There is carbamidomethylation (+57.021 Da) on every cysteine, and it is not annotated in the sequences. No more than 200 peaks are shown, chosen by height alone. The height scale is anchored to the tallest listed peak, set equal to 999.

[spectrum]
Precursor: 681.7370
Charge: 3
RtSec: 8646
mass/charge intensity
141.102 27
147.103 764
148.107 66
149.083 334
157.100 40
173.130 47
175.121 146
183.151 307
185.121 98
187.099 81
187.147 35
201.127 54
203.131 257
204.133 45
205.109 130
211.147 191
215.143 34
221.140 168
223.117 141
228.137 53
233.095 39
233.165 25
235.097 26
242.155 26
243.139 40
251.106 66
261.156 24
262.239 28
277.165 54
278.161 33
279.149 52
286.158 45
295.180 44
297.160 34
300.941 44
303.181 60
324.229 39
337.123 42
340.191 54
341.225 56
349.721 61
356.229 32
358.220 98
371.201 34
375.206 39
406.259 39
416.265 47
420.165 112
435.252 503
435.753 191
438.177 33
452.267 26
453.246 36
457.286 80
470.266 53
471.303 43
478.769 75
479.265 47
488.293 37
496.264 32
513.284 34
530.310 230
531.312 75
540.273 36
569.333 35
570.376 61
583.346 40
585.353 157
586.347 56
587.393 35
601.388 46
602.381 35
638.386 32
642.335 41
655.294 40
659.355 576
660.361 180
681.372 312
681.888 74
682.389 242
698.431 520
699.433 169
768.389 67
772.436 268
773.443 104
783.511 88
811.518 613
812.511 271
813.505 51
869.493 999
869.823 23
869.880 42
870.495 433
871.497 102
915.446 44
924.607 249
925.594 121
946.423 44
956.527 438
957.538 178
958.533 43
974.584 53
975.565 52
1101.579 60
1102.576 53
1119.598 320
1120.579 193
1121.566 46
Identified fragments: 175.121 (y(1) +R), 303.181 (y(2) +Q), 416.265 (y(3) +I), 530.310 (y(4) +N), 659.355 (y(5) +E), 772.436 (y(6) +I), 869.493 (y(7) +P), 435.252 (y(7)++), 956.527 (y(8) +S), 478.769 (y(8)++), 1119.598 (y(9) +Y), 211.147 (b(2) +IP), 324.229 (b(3) +L), 471.303 (b(4) +F), 570.376 (b(5) +V), 698.431 (b(6) +Q), 811.518 (b(7) +L), 924.607 (b(8) +L), 286.158 (y(2)-NH3), 513.284 (y(4)-NH3), 642.335 (y(5)-NH3), 1101.579 (y(9)-H2O), 183.151 (a(2)), 215.143 (internal IE-CO), 228.137 (internal VQ), 233.095 (internal YS-H2O), 242.155 (internal QL), 243.139 (internal IE), 251.106 (internal YS), 340.191 (internal PIE), 341.225 (internal VQL), 358.220 (internal PLF), 375.206 (internal FVQ), 457.286 (internal PLFV), 470.266 (internal IENI), 488.293 (internal LFVQ), 435.753 (y(7)++ isotope), 531.312 (y(4) isotope), 660.361 (y(5) isotope), 699.433 (b(6) isotope), 773.443 (y(6) isotope), 870.495 (y(7) isotope), 871.497 (y(7) 2nd isotope), 957.538 (y(8) isotope), 958.533 (y(8) 2nd isotope), 1102.576 (y(9)-H2O isotope)
First choice: IPLFVQLLYSPIENIQR (prob. 99%)
Mods: none; Monoisotopic mass: 2042.1564 Da; Error: +16.0 ppm; Matched intensity: 60%; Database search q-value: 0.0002; Cleavage: one end was not made by the enzyme; Stretches of unproven order: I1-P2

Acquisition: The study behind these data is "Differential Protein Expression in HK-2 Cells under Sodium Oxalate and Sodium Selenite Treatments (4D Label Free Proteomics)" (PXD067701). This sample is of Homo sapiens origin. Sample conditions: strain: HK-2; material: cells. Digest: trypsin. Run on Q Exactive, fragmented with HCD.